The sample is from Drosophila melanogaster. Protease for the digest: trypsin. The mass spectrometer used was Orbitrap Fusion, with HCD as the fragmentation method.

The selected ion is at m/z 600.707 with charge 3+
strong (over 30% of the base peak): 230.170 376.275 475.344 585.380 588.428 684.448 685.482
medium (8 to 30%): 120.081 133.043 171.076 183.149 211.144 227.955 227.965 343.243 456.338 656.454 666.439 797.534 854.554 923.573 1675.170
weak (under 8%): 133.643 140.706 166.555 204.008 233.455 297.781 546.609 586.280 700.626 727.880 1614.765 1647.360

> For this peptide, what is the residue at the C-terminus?
Lysine (K)

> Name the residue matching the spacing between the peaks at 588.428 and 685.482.
Gap: 97.054 | Match: proline (P) | Residue mass: 97.053

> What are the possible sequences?
#1 [TMT6plex]-ILEVIGC[Carbamidomethyl]TPLVK[TMT6plex]	0.99

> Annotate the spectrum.
- C(cam) immonium, 133.043
- PL-CO internal, 183.149
- PL internal, 211.144
- whole tag, 230.170
- y4++, 343.243
- y1, 376.275
- b2, 456.338
- y2, 475.344
- b3, 585.380
- y3, 588.428
- a4, 656.454
- b4-H2O, 666.439
- b4, 684.448
- y4, 685.482
- b5, 797.534
- b6, 854.554